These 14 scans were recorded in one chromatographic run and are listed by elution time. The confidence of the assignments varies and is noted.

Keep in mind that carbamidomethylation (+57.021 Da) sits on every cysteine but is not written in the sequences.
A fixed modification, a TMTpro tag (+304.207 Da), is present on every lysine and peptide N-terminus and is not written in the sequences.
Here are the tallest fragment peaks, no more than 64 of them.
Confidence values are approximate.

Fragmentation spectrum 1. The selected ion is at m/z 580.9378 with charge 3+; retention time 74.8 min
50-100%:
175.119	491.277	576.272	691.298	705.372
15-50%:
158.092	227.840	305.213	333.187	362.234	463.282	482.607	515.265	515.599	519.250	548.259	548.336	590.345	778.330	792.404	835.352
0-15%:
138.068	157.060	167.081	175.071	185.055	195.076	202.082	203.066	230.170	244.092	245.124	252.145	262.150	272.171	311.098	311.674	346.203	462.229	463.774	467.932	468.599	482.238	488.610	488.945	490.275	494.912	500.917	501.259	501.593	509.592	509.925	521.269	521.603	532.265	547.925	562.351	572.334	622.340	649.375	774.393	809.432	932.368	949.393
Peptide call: GEVDSNGSDGGEASR - near certain
Ion assignments: [(175.12, "y1 +R"), (262.15, "y2 +S"), (333.19, "y3 +A"), (462.23, "y4 +E"), (519.25, "y5 +G"), (576.27, "y6 +G"), (691.30, "y7 +D"), (778.33, "y8 +S"), (835.35, "y9 +G"), (949.39, "y10 +N"), (362.23, "b1 +G"), (491.28, "b2 +E"), (590.35, "b3 +V"), (705.37, "b4 +D"), (792.40, "b5 +S"), (158.09, "y1-17"), (245.12, "y2-17"), (932.37, "y10-17"), (572.33, "b3-18"), (774.39, "b5-18"), (463.28, "a2"), (562.35, "a3"), (175.07, "internal DS-28"), (185.06, "internal DS-18"), (202.08, "internal SN"), (203.07, "internal DS"), (244.09, "internal GGE"), (305.21, "cleaved tag")]

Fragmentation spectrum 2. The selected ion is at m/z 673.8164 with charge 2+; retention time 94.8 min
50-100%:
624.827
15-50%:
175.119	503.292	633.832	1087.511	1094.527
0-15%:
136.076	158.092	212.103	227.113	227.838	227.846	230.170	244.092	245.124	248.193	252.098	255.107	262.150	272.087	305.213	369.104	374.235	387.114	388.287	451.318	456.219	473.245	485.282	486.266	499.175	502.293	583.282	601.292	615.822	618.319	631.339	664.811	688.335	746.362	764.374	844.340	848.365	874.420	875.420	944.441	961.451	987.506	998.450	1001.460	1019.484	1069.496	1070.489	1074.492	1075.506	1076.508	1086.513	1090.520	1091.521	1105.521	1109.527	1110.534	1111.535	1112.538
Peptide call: S(ph)QEDQLSR - near certain
Ion assignments: [(175.12, "y1 +R"), (262.15, "y2 +S"), (503.29, "y4 +QL"), (618.32, "y5 +D"), (875.42, "y7 +QE"), (844.34, "b4"), (158.09, "y1-17"), (245.12, "y2-17"), (485.28, "y4-18"), (486.27, "y4-17"), (601.29, "y5-17"), (502.29, "b2-98"), (631.34, "b3-98"), (746.36, "b4-98"), (874.42, "b5-98"), (987.51, "b6-98"), (624.83, "precursor-98^2"), (664.81, "precursor-18^2"), (244.09, "internal DQ"), (305.21, "cleaved tag")]

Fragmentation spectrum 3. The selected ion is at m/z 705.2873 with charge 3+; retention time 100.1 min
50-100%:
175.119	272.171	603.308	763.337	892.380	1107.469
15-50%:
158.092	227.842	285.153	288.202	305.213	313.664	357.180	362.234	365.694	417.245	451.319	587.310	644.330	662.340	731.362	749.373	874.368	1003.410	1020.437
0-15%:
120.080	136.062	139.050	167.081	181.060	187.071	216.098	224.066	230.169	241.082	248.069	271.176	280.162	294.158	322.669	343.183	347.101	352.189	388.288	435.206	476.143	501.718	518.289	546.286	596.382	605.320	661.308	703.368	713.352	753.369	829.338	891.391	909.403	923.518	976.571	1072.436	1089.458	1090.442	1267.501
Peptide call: GSS(ph)SGSCSQECGEELR - toss-up; or GS(ph)SSGSCSQECGEELR - long shot; or GSSS(ph)GSCSQECGEELR - long shot
Same sequence; the site is what is uncertain.
Ion assignments (best match): [(175.12, "y1 +R"), (288.20, "y2 +L"), (417.25, "y3 +E"), (546.29, "y4 +E"), (603.31, "y5 +G"), (763.34, "y6 +C"), (892.38, "y7 +E"), (1020.44, "y8 +Q"), (1107.47, "y9 +S"), (1267.50, "y10 +C"), (362.23, "b1 +G"), (158.09, "y1-17"), (271.18, "y2-17"), (874.37, "y7-18"), (1003.41, "y8-17"), (501.72, "y8-18^2"), (1089.46, "y9-18"), (1090.44, "y9-17"), (518.29, "b3-98"), (605.32, "b4-98"), (662.34, "b5-98"), (749.37, "b6-98"), (829.34, "b6-18"), (909.40, "b7-98"), (187.07, "internal GE"), (216.10, "internal SQ"), (248.07, "internal SC"), (347.10, "internal ECG"), (476.14, "internal ECGE"), (305.21, "cleaved tag")]

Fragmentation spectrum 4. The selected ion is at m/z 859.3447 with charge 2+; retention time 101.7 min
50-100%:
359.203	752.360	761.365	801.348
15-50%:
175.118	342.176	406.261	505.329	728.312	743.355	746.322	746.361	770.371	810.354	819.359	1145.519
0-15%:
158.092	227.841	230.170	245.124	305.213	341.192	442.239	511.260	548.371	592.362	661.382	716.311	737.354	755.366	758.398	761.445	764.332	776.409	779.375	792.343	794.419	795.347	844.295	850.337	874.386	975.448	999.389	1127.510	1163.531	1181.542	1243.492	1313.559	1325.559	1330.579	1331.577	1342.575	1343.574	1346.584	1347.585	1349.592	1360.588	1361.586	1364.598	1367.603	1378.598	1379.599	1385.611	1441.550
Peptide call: TVSS(ph)DGCST(ph)PSR - very likely; or TVSS(ph)DGCS(ph)TPSR - long shot
Same sequence; the site is what is uncertain.
Ion assignments (best match): [(175.12, "y1 +R"), (359.20, "y3 +PS"), (844.30, "y7"), (406.26, "b1 +T"), (505.33, "b2 +V"), (592.36, "b3 +S"), (874.39, "b5 +S(ph)D"), (158.09, "y1-17"), (245.12, "y2-17"), (341.19, "y3-18"), (342.18, "y3-17"), (442.24, "y4-98"), (746.32, "y7-98"), (661.38, "b4-98"), (776.41, "b5-98"), (810.35, "precursor-98^2"), (850.34, "precursor-18^2"), (305.21, "cleaved tag")]

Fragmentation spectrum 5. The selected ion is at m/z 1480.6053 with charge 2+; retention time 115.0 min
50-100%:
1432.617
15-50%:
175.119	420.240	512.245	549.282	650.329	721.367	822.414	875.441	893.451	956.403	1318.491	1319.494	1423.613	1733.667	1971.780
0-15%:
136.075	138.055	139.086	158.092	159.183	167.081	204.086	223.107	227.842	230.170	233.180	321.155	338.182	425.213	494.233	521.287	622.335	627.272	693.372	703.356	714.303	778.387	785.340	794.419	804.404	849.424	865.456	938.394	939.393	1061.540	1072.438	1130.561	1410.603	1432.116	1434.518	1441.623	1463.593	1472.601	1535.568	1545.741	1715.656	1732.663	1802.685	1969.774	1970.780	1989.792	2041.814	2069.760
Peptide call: DETATAPAS(ph)PTTDSCDGNASDSSYR - near certain
Ion assignments: [(175.12, "y1 +R"), (338.18, "y2 +Y"), (425.21, "y3 +S"), (512.25, "y4 +S"), (627.27, "y5 +D"), (714.30, "y6 +S"), (785.34, "y7 +A"), (956.40, "y9 +GN"), (1318.49, "y12 +SCD"), (1732.66, "y16"), (420.24, "b1 +D"), (549.28, "b2 +E"), (650.33, "b3 +T"), (721.37, "b4 +A"), (822.41, "b5 +T"), (893.45, "b6 +A"), (1061.54, "b8 +PA"), (158.09, "y1-17"), (321.16, "y2-17"), (494.23, "y4-18"), (938.39, "y9-18"), (1969.77, "y19-98"), (703.36, "b4-18"), (804.40, "b5-18"), (875.44, "b6-18"), (1130.56, "b9-98"), (521.29, "a2"), (622.34, "a3"), (693.37, "a4"), (794.42, "a5"), (865.46, "a6"), (136.08, "imm Y"), (1319.49, "y12 isotope")]

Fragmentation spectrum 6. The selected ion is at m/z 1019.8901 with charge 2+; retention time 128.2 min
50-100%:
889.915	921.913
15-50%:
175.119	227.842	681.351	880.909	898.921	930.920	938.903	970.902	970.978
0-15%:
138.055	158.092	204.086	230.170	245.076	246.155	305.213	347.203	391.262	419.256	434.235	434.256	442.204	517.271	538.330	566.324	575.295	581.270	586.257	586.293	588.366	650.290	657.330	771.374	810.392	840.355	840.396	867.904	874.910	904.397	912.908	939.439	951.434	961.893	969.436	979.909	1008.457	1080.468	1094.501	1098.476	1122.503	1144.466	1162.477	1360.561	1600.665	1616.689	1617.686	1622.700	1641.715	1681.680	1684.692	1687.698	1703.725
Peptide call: NFDEES(ph)NAS(ph)M(ox)STAR - near certain
Ion assignments: [(175.12, "y1 +R"), (246.16, "y2 +A"), (347.20, "y3 +T"), (434.24, "y4 +S"), (581.27, "y5 +M(ox)"), (419.26, "b1 +N"), (566.32, "b2 +F"), (681.35, "b3 +D"), (810.39, "b4 +E"), (939.44, "b5 +E"), (158.09, "y1-17"), (517.27, "y5-64"), (650.29, "y6-98"), (1008.46, "b6-98"), (1122.50, "b7-98"), (391.26, "a1"), (538.33, "a2"), (970.90, "precursor-98^2"), (305.21, "cleaved tag")]

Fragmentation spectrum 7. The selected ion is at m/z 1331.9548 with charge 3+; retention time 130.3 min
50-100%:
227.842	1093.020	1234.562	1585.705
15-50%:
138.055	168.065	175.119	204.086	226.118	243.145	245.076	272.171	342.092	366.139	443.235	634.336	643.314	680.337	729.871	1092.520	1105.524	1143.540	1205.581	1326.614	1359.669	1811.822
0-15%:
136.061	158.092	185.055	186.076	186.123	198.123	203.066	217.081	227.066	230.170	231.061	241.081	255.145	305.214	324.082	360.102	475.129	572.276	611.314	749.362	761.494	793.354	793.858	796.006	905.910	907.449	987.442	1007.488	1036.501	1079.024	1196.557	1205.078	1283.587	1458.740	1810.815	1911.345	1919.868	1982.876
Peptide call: AEEDRPLEDVPQEAEGNPQPSEEGVSQEAEGNPR - very likely
Ion assignments: [(175.12, "y1 +R"), (272.17, "y2 +P"), (443.24, "y4 +GN"), (572.28, "y5 +E"), (643.31, "y6 +A"), (987.44, "y9 +SQE"), (1143.54, "y11 +GV"), (1585.71, "y15"), (793.35, "y15^2"), (1810.82, "y17 +PQ"), (905.91, "y17^2"), (634.34, "b3 +AEE"), (749.36, "b4 +D"), (1359.67, "b9"), (680.34, "b9^2"), (1458.74, "b10 +V"), (729.87, "b10^2"), (1092.52, "b17^2"), (1205.08, "b19^2 +PQ"), (158.09, "y1-17"), (255.15, "y2-17"), (1196.56, "b19-17^2"), (305.21, "cleaved tag"), (793.86, "y15^2 isotope"), (1093.02, "b17^2 isotope"), (1205.58, "b19^2 isotope"), (1811.82, "y17 isotope")]

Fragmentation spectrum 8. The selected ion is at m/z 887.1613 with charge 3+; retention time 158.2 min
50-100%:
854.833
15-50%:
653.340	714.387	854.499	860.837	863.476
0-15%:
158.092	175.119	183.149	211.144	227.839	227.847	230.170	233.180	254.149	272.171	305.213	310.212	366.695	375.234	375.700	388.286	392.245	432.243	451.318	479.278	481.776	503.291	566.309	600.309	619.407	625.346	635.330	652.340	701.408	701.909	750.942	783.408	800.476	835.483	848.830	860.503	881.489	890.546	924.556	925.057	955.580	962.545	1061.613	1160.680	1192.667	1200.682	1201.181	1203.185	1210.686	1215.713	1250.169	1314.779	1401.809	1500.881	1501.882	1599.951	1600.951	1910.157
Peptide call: SSSSPLVVVSVKS(ph)PNQSLR - near certain
Ion assignments: [(175.12, "y1 +R"), (375.23, "y3 +SL"), (503.29, "y4 +Q"), (714.39, "y6 +PN"), (392.25, "b1 +S"), (479.28, "b2 +S"), (566.31, "b3 +S"), (653.34, "b4 +S"), (863.48, "b6 +PL"), (962.55, "b7 +V"), (1061.61, "b8 +V"), (1160.68, "b9 +V"), (158.09, "y1-17"), (600.31, "y5-17"), (783.41, "y7-98"), (1215.71, "y8-98"), (1314.78, "y9-98"), (1401.81, "y10-98"), (701.41, "y10-98^2"), (1500.88, "y11-98"), (750.94, "y11-98^2"), (1599.95, "y12-98"), (800.48, "y12-98^2"), (635.33, "b4-18"), (924.56, "b13-98^2"), (625.35, "a4"), (835.48, "a6"), (854.50, "precursor-98^3"), (881.49, "precursor-17^3"), (183.15, "internal PL-28"), (211.14, "internal PL"), (310.21, "internal PLV"), (619.41, "internal SVK"), (305.21, "cleaved tag"), (701.91, "y10-98^2 isotope"), (925.06, "b13-98^2 isotope"), (1501.88, "y11-98 isotope"), (1600.95, "y12-98 isotope")]

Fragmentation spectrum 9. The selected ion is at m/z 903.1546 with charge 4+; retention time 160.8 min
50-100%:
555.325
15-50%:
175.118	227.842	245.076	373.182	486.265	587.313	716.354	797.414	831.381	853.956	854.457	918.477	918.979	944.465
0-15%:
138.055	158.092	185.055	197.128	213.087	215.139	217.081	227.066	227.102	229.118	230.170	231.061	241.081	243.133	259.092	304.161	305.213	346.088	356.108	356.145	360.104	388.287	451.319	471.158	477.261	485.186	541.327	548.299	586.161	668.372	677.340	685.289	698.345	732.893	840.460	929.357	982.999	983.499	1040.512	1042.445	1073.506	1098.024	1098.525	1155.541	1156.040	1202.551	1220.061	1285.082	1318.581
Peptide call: GDAEKPEEELEEDDDEELDETLS(ph)ER - near certain
Ion assignments: [(175.12, "y1 +R"), (304.16, "y2 +E"), (471.16, "y3 +S(ph)"), (685.29, "y5 +TL"), (929.36, "y7 +DE"), (1042.45, "y8 +L"), (477.26, "b2 +GD"), (548.30, "b3 +A"), (677.34, "b4 +E"), (555.33, "b5^2 +K"), (668.37, "b7^2 +PE"), (732.89, "b8^2 +E"), (797.41, "b9^2 +E"), (853.96, "b10^2 +L"), (918.48, "b11^2 +E"), (983.00, "b12^2 +E"), (1040.51, "b13^2 +D"), (1098.02, "b14^2 +D"), (1155.54, "b15^2 +D"), (1220.06, "b16^2 +E"), (158.09, "y1-17"), (373.18, "y3-98"), (486.27, "y4-98"), (587.31, "y5-98"), (716.35, "y6-98"), (831.38, "y7-98"), (944.47, "y8-98"), (1073.51, "y9-98"), (1202.55, "y10-98"), (197.13, "internal TL-18"), (215.14, "internal TL"), (217.08, "internal ED-28"), (227.07, "internal ED-18"), (227.10, "internal PE"), (229.12, "internal LD"), (231.06, "internal DD"), (241.08, "internal EE-18"), (243.13, "internal EL"), (245.08, "internal ED"), (259.09, "internal EE"), (346.09, "internal DDD"), (356.15, "internal PEE"), (360.10, "internal EDD"), (485.19, "internal PEEE"), (305.21, "cleaved tag"), (854.46, "b10^2 isotope"), (918.98, "b11^2 isotope"), (983.50, "b12^2 isotope"), (1098.53, "b14^2 isotope"), (1156.04, "b15^2 isotope")]

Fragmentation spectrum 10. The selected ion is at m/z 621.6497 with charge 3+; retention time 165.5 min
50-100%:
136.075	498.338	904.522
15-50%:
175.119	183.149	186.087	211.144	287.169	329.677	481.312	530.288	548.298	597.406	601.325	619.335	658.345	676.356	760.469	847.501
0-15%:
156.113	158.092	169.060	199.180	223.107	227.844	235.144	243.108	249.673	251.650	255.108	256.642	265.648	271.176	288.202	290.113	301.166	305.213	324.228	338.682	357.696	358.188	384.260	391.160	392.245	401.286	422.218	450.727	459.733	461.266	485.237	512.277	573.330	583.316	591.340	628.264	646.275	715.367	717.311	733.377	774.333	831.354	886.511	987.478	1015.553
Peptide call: SS(ph)SAGGQGSYVPLLR - very likely; or SSS(ph)AGGQGSYVPLLR - long shot
Same sequence; the site is what is uncertain.
Ion assignments (best match): [(175.12, "y1 +R"), (288.20, "y2 +L"), (401.29, "y3 +L"), (498.34, "y4 +P"), (249.67, "y4^2"), (597.41, "y5 +V"), (760.47, "y6 +Y"), (847.50, "y7 +S"), (904.52, "y8 +G"), (392.25, "b1 +S"), (646.28, "b3 +S(ph)S"), (717.31, "b4 +A"), (774.33, "b5 +G"), (831.35, "b6 +G"), (158.09, "y1-17"), (271.18, "y2-17"), (384.26, "y3-17"), (481.31, "y4-17"), (886.51, "y8-18"), (1015.55, "y9-17"), (461.27, "b2-98"), (548.30, "b3-98"), (628.26, "b3-18"), (619.34, "b4-98"), (676.36, "b5-98"), (733.38, "b6-98"), (183.15, "internal PL-28"), (186.09, "internal GQ"), (211.14, "internal PL"), (243.11, "internal GGQ"), (324.23, "internal PLL"), (136.08, "imm Y"), (305.21, "cleaved tag")]

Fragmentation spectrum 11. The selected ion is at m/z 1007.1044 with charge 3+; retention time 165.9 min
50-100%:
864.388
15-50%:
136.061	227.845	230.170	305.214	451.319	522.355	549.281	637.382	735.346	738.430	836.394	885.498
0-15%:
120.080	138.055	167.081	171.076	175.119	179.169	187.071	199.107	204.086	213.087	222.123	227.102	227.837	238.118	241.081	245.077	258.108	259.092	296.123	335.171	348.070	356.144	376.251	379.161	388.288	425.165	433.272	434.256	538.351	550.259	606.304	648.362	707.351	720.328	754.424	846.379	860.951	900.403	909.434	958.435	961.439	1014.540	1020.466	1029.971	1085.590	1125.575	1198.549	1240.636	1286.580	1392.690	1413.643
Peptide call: EDGEEPPGT(ph)SQTS(ph)PEEFTDAK - long shot; or EDGEEPPGTS(ph)QTS(ph)PEEFTDAK - long shot; or EDGEEPPGTSQT(ph)S(ph)PEEFTDAK - long shot
Same sequence; the site is what is uncertain.
Ion assignments (best match): [(451.32, "y1 +K"), (522.36, "y2 +A"), (637.38, "y3 +D"), (738.43, "y4 +T"), (885.50, "y5 +F"), (1014.54, "y6 +E"), (1240.64, "y8 +PE"), (434.26, "b1 +E"), (549.28, "b2 +D"), (606.30, "b3 +G"), (735.35, "b4 +E"), (864.39, "b5 +E"), (961.44, "b6 +P"), (1125.58, "y7-18"), (846.38, "b5-18"), (1198.55, "b9-98"), (1413.64, "b11-98"), (707.35, "a4"), (836.39, "a5"), (187.07, "internal GE"), (199.11, "internal EP-28"), (227.10, "internal EP"), (241.08, "internal EE-18"), (259.09, "internal EE"), (356.14, "internal EEP"), (120.08, "imm F"), (305.21, "cleaved tag")]

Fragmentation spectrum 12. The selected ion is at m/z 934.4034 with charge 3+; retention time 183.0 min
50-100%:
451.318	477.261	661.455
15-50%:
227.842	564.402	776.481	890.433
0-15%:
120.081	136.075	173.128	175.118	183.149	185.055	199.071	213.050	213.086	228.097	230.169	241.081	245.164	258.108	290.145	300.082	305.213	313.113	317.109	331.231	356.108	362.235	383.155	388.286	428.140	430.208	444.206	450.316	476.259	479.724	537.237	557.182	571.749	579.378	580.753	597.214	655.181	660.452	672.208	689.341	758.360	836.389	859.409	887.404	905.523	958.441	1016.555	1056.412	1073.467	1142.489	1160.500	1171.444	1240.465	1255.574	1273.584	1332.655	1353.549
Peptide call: GDPDS(ph)EADSIDS(ph)DQEDPLK - near certain
Ion assignments: [(451.32, "y1 +K"), (564.40, "y2 +L"), (661.46, "y3 +P"), (331.23, "y3^2"), (776.48, "y4 +D"), (905.52, "y5 +E"), (362.24, "b1 +G"), (477.26, "b2 +D"), (689.34, "b4 +PD"), (1056.41, "b7 +S(ph)EA"), (1171.44, "b8 +D"), (1016.56, "y6-17"), (1332.66, "y9-98"), (758.36, "b5-98"), (887.40, "b6-98"), (958.44, "b7-98"), (1073.47, "b8-98"), (1160.50, "b9-98"), (1240.47, "b9-18"), (1273.58, "b10-98"), (1353.55, "b10-18"), (213.09, "internal DP"), (258.11, "internal QE"), (305.21, "cleaved tag")]

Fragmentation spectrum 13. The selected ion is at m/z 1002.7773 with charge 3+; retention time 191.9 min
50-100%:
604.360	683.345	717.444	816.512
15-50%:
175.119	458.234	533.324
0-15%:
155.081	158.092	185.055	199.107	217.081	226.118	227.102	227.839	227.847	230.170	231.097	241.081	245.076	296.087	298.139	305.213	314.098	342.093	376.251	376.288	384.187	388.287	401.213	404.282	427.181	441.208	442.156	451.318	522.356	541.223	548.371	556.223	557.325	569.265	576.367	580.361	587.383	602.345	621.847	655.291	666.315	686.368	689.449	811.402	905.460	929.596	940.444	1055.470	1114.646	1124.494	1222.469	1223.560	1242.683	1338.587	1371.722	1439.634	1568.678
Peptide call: VEAIVIS(ph)DEETDVS(ph)DEQPQGPER - near certain
Ion assignments: [(175.12, "y1 +R"), (401.21, "y3 +PE"), (458.23, "y4 +G"), (683.35, "y6 +PQ"), (811.40, "y7 +Q"), (940.44, "y8 +E"), (1055.47, "y9 +D"), (1222.47, "y10 +S(ph)"), (404.28, "b1 +V"), (533.32, "b2 +E"), (604.36, "b3 +A"), (717.44, "b4 +I"), (816.51, "b5 +V"), (929.60, "b6 +I"), (158.09, "y1-17"), (384.19, "y3-17"), (441.21, "y4-17"), (569.27, "y5-17"), (666.32, "y6-17"), (1124.49, "y10-98"), (1223.56, "y11-98"), (1338.59, "y12-98"), (1439.63, "y13-98"), (1568.68, "y14-98"), (1242.68, "b9-98"), (1371.72, "b10-98"), (376.29, "a1"), (576.37, "a3"), (689.45, "a4"), (155.08, "internal GP"), (199.11, "internal PE-28"), (217.08, "internal TD"), (226.12, "internal QP"), (227.10, "internal PE"), (231.10, "internal ET"), (245.08, "internal DE"), (305.21, "cleaved tag")]

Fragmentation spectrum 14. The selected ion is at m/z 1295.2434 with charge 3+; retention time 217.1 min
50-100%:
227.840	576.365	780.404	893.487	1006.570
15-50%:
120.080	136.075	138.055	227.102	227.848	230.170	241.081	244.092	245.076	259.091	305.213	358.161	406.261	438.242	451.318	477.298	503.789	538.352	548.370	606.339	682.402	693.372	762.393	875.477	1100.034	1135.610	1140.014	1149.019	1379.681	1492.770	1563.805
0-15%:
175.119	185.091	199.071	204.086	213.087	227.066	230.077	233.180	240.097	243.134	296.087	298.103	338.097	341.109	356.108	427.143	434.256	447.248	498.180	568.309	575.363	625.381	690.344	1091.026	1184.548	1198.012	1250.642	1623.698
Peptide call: TAESSLLEDEIAQGEELDSLDGGDEIENNENDE - very likely
Ion assignments: [(406.26, "b1 +T"), (477.30, "b2 +A"), (606.34, "b3 +E"), (693.37, "b4 +S"), (780.40, "b5 +S"), (893.49, "b6 +L"), (1006.57, "b7 +L"), (1135.61, "b8 +E"), (1250.64, "b9 +D"), (1379.68, "b10 +E"), (1492.77, "b11 +I"), (1563.81, "b12 +A"), (245.08, "y2-18"), (762.39, "b5-18"), (875.48, "b6-18"), (230.08, "internal DGG"), (358.16, "internal LED"), (305.21, "cleaved tag")]

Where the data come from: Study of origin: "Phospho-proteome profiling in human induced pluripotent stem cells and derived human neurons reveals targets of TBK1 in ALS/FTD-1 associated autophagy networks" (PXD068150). Sample source (organism): Homo sapiens. Conditions of this sample: method: TMTpro 18-plex, Orbitrap HCD MS2. The enzyme used for digestion was trypsin. Fragmentation = HCD.